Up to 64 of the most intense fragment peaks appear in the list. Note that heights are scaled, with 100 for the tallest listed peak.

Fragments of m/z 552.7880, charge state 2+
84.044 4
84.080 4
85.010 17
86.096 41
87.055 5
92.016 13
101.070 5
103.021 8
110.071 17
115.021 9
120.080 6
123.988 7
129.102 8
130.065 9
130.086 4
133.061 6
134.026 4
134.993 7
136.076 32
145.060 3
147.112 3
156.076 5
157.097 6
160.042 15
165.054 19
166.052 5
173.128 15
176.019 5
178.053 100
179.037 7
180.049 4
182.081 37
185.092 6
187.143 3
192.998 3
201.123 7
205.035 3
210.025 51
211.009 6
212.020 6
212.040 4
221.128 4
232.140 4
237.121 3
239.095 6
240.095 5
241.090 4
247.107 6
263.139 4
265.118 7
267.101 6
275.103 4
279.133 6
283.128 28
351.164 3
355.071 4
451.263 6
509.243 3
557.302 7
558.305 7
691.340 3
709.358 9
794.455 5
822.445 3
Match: SLLHSNGITY (confidence 0.99)
Modified residues: none
Precursor error: +0.3 ppm
Measured neutral mass: 1103.561 Da
Stretches of unproven order: S1-L2, L3-H4, S5-G7
Interpreted peaks:
L/I immonium: 86.096
N immonium: 87.055
H immonium: 110.071
Y immonium: 136.076
a2: 173.128
y1: 182.081
b2: 201.123
y2-18: 265.118
y2: 283.128
b4: 451.263
b7: 709.358
b8: 822.445

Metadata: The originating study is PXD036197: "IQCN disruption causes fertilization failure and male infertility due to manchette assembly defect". organism=Mus musculus. Cleaved with trypsin. Run on Q Exactive HF. Where isotope peaks gave a fragment's charge, it was converted to its singly charged m/z.